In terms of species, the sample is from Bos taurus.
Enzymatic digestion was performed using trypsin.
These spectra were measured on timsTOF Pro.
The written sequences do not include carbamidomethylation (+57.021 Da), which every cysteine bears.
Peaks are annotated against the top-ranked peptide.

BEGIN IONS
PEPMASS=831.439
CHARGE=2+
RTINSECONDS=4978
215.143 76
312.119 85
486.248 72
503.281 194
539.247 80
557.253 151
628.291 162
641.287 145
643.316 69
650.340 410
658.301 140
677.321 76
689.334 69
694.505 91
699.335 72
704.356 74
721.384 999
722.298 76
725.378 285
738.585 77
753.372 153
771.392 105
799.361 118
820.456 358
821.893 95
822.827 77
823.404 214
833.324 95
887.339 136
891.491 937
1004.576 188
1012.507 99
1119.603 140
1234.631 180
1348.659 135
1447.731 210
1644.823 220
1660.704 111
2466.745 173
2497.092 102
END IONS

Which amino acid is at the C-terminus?
K (lysine).

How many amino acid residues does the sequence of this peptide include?
Residues: 15.

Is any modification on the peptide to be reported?
Nope.

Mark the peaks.
y4 (503.281), y5 (650.340), y6 (721.384), y7 (820.456), y8 (891.491), y9 (1004.576), y10 (1119.603), y11 (1234.631), y12 (1348.659), y13 (1447.731), b2 (215.143), b6 (658.301), b7 (771.392), y4-NH3 (486.248), y6-NH3 (704.356), b6-NH3 (641.287), b7-H2O (753.372)

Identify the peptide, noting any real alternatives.
- TIVNDDLAVAFNELK (99%)

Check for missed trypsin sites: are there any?
No missed sites.

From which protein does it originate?
MAGUK p55 subfamily member 7 (MPP7, A6QQZ7), residues 542 to 556.